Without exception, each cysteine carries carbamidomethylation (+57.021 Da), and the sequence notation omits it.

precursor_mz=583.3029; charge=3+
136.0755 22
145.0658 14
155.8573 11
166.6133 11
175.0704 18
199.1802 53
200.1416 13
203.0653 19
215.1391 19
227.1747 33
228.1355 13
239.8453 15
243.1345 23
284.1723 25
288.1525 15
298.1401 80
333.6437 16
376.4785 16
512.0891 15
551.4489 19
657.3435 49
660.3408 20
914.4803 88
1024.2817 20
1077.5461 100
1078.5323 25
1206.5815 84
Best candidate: DSLILEYGSLLMEHK
Confidence: near certain, 99%
Modifications: none
Elemental formula: C78H126N18O25S
Monoisotopic mass: 1746.8862 Da
Bonds covered: 7 of 14
Measured neutral mass: 1746.887 Da
Matched peaks:
mz,ion
136.0755,immonium Y
175.0704,a2
199.1802,internal LI-CO
203.0653,b2
215.1391,internal LE-CO
227.1747,internal LI
243.1345,internal LE
284.1723,y2
288.1525,a3
298.1401,b3-H2O
657.3435,y5
660.3408,y11++
914.4803,y8
1077.5461,y9
1206.5815,y10

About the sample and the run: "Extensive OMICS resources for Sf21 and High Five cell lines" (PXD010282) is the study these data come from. Species in the dataset: Spodoptera frugiperda and Trichoplusia ni. Recorded for this sample: strain: High Five; material: cells; extract: tryptic peptides, high pH reversed-phase prefractionated; method: MaxQuant Andromeda peak list, HCD FTMS. Proteolysis: trypsin. Charge deconvolution was applied to those fragments whose charge was readable.